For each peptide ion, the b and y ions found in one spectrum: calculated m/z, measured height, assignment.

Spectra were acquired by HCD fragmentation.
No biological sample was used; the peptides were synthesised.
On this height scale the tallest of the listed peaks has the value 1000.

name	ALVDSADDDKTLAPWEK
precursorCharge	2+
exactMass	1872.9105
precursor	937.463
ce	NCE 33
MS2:
147.113; 140 y1
185.128; 590 b2
276.155; 170 y2
284.197; 70 b3
399.224; 50 b4
462.235; 120 y3
486.256; 30 b5
559.287; 1000 y4
630.325; 270 y5
738.354; 190 y13²⁺
743.409; 50 y6
787.347; 60 b8
795.868; 160 y14²⁺
844.456; 100 y7
845.402; 280 y15²⁺
972.551; 60 y8
1030.469; 50 b10
1087.578; 60 y9
1131.516; 140 b11
1202.605; 110 y10
1244.600; 80 b12
1315.638; 190 b13
1317.632; 130 y11
1388.669; 110 y12
1475.701; 100 y13
1590.728; 160 y14
1689.797; 60 y15

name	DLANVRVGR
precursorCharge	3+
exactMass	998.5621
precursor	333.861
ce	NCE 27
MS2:
175.119; 20 y1
229.118; 20 b2
232.140; 20 y2
293.693; 20 y5²⁺
331.209; 30 y3
350.714; 120 y6²⁺
386.233; 1000 y7²⁺
442.775; 40 y8²⁺

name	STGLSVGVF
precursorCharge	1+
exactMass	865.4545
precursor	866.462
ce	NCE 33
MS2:
166.086; 575 y1
189.087; 447 b2
246.108; 1000 b3
265.155; 468 y2
322.176; 383 y3
359.193; 426 b4
421.245; 447 y4
446.225; 596 b5
508.277; 192 y5
545.293; 404 b6
602.314; 724 b7
701.383; 532 b8

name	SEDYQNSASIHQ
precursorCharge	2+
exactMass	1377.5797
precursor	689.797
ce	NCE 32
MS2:
147.076; 110 y1
217.082; 530 b2
284.135; 870 y2
332.109; 1000 b3
397.219; 120 y3
442.715; 20 y8²⁺
484.251; 290 y4
495.172; 90 b4
524.246; 20 y9²⁺
555.289; 210 y5
623.231; 40 b5
642.321; 290 y6
737.274; 10 b6
756.363; 490 y7
824.306; 10 b7
884.422; 170 y8
1047.485; 110 y9
1162.512; 150 y10

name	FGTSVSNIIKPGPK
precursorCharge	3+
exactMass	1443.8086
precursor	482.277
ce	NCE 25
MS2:
147.113; 30 y1
205.097; 270 b2
301.187; 10 y3
306.145; 50 b3
320.213; 10 y6²⁺
376.755; 20 y7²⁺
398.240; 200 y4
433.777; 30 y8²⁺
477.293; 220 y9²⁺
526.335; 130 y5
526.827; 230 y10²⁺
570.343; 470 y11²⁺
620.867; 600 y12²⁺
639.419; 340 y6
649.377; 1000 y13²⁺
693.320; 20 b7
752.503; 50 y7
866.546; 60 y8
953.578; 130 y9

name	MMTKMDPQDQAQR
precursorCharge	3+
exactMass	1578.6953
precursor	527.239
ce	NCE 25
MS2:
175.119; 40 y1
263.088; 180 b2
303.178; 50 y2
309.154; 20 y5²⁺
364.136; 20 b3
369.653; 30 b6²⁺
374.215; 150 y3
418.179; 30 b7²⁺
421.709; 410 y7²⁺
482.208; 60 b8²⁺
492.231; 20 b4
502.273; 210 y4
539.722; 50 b9²⁺
603.751; 10 b10²⁺
608.791; 90 y10²⁺
617.300; 450 y5
623.271; 20 b5
639.270; 20 b11²⁺
659.314; 1000 y11²⁺
724.835; 740 y12²⁺
738.298; 250 b6
745.359; 50 y6
835.351; 30 b7
842.411; 160 y7
957.438; 40 y8
963.410; 30 b8
1078.437; 20 b9
1088.479; 50 y9

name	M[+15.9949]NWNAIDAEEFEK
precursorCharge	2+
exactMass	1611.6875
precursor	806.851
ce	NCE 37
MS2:
147.113; 320 y1
262.086; 1000 b2
276.155; 280 y2
423.224; 630 y3
448.165; 470 b3
552.266; 400 y4
562.208; 50 b4
633.245; 170 b5
681.309; 240 y5
746.329; 10 b6
752.346; 420 y6
867.373; 530 y7
980.457; 260 y8
1051.494; 250 y9
1165.537; 230 y10
1351.616; 60 y11
1465.659; 20 y12

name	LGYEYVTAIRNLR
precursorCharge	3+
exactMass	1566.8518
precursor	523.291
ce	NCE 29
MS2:
171.113; 70 b2
334.176; 30 b3
422.262; 40 y7²⁺
463.219; 10 b4
471.796; 90 y8²⁺
553.327; 400 y9²⁺
617.849; 400 y10²⁺
699.380; 400 y11²⁺
727.891; 1000 y12²⁺

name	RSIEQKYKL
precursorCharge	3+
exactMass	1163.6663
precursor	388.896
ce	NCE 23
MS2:
132.102; 220 y1
243.637; 50 b4²⁺
260.197; 70 y2
276.181; 80 y4²⁺
340.211; 400 y5²⁺
357.224; 440 b3
404.732; 30 y6²⁺
423.260; 230 y3
453.246; 170 b7²⁺
486.267; 1000 b4
517.293; 650 b8²⁺
551.355; 200 y4
614.326; 220 b5
679.414; 90 y5
742.421; 80 b6
905.484; 90 b7

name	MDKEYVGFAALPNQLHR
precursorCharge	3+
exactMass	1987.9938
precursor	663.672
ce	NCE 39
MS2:
175.119; 360 y1
247.075; 20 b2
312.178; 90 y2
334.185; 30 y5²⁺
375.170; 40 b3
382.712; 110 y6²⁺
425.262; 100 y3
439.254; 30 y7²⁺
504.212; 70 b4
521.239; 20 b9²⁺
553.320; 70 y4
667.363; 190 y5
764.416; 1000 y6
823.365; 80 b7
877.500; 90 y7
948.537; 100 y8
970.434; 50 b8
1019.574; 60 y9
1041.471; 30 b9
1112.508; 20 b10
1166.643; 20 y10
1223.664; 20 y11
1322.733; 20 y12

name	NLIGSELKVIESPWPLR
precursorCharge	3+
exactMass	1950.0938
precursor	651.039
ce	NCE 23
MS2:
175.119; 34 y1
228.134; 373 b2
334.698; 119 y5²⁺
341.218; 254 b3
378.214; 51 y6²⁺
385.256; 68 y3
398.240; 34 b4
477.785; 34 b9²⁺
571.335; 34 y4
598.848; 51 b11²⁺
642.364; 102 b12²⁺
668.388; 169 y5
669.401; 102 y11²⁺
755.420; 102 y6
777.438; 85 y13²⁺
805.949; 932 y14²⁺
862.491; 1000 y15²⁺
884.462; 119 y7
954.562; 85 b9
997.547; 34 y8
1067.646; 34 b10
1196.688; 34 b11
1283.721; 34 b12

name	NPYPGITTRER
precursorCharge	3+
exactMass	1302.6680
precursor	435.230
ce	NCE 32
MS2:
175.119; 50 y1
212.103; 10 b2
331.683; 10 y5²⁺
375.166; 20 b3
416.735; 90 y7²⁺
465.262; 1000 y8²⁺
546.793; 110 y9²⁺
595.320; 30 y10²⁺
662.358; 10 y5